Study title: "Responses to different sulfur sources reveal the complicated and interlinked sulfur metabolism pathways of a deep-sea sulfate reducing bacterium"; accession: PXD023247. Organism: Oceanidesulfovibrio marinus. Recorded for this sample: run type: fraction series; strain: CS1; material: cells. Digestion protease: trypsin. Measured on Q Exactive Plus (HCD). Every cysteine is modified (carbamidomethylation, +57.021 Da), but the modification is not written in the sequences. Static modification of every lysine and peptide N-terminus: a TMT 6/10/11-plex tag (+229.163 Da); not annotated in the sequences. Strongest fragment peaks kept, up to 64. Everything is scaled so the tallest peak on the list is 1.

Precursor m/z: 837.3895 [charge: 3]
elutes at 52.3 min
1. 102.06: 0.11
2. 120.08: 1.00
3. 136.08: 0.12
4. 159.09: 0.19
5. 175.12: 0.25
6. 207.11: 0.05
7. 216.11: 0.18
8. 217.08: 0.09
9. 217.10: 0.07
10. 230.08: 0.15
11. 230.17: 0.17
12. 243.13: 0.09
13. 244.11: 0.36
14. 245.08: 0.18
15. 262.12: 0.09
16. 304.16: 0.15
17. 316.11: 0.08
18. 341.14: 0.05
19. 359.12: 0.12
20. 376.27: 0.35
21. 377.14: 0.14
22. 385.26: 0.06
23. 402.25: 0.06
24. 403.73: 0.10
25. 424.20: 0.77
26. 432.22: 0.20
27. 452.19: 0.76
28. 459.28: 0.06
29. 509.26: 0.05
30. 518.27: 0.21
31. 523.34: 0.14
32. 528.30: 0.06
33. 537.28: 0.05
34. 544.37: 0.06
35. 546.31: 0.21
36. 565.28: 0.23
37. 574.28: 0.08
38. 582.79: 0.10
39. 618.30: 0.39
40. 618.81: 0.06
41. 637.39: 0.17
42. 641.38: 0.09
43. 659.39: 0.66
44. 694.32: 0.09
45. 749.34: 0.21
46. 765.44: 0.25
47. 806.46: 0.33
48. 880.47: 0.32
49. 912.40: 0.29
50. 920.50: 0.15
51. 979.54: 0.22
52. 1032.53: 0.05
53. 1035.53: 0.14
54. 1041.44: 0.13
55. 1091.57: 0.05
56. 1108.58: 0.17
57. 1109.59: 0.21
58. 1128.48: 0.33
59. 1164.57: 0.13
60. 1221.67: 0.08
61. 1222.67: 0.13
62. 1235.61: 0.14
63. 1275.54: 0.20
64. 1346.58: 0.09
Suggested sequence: TAGSLFNDEAFSEYMWQER (99%)
Cleavages seen: 17 of 18
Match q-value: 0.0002
Precursor neutral mass: 2509.147 Da
Matched peaks:
1. 102.06: 0.11 "imm E"
2. 120.08: 1.00 "imm F"
3. 136.08: 0.12 "imm Y"
4. 159.09: 0.19 "imm W"
5. 175.12: 0.25 "y1"
6. 207.11: 0.05 "?"
7. 216.11: 0.18 "?"
8. 217.08: 0.09 "internal SE"
9. 217.10: 0.07 "?"
10. 230.08: 0.15 "internal ND"
11. 230.17: 0.17 "cleaved tag"
12. 243.13: 0.09 "?"
13. 244.11: 0.36 "?"
14. 245.08: 0.18 "internal DE"
15. 262.12: 0.09 "internal FN"
16. 304.16: 0.15 "y2"
17. 316.11: 0.08 "internal DEA"
18. 341.14: 0.05 "?"
19. 359.12: 0.12 "internal NDE"
20. 376.27: 0.35 "?"
21. 377.14: 0.14 "internal FND"
22. 385.26: 0.06 "?"
23. 402.25: 0.06 "b2"
24. 403.73: 0.10 "?"
25. 424.20: 0.77 "?"
26. 432.22: 0.20 "y3"
27. 452.19: 0.76 "?"
28. 459.28: 0.06 "b3"
29. 509.26: 0.05 "?"
30. 518.27: 0.21 "?"
31. 523.34: 0.14 "?"
32. 528.30: 0.06 "b4-H2O"
33. 537.28: 0.05 "?"
34. 544.37: 0.06 "?"
35. 546.31: 0.21 "b4"
36. 565.28: 0.23 "?"
37. 574.28: 0.08 "?"
38. 582.79: 0.10 "?"
39. 618.30: 0.39 "y4"
40. 618.81: 0.06 "?"
41. 637.39: 0.17 "?"
42. 641.38: 0.09 "b5-H2O"
43. 659.39: 0.66 "b5"
44. 694.32: 0.09 "?"
45. 749.34: 0.21 "y5"
46. 765.44: 0.25 "?"
47. 806.46: 0.33 "b6"
48. 880.47: 0.32 "?"
49. 912.40: 0.29 "y6"
50. 920.50: 0.15 "b7"
51. 979.54: 0.22 "?"
52. 1032.53: 0.05 "?"
53. 1035.53: 0.14 "b8"
54. 1041.44: 0.13 "y7"
55. 1091.57: 0.05 "?"
56. 1108.58: 0.17 "?"
57. 1109.59: 0.21 "?"
58. 1128.48: 0.33 "y8"
59. 1164.57: 0.13 "b9"
60. 1221.67: 0.08 "?"
61. 1222.67: 0.13 "?"
62. 1235.61: 0.14 "b10"
63. 1275.54: 0.20 "y9"
64. 1346.58: 0.09 "y10"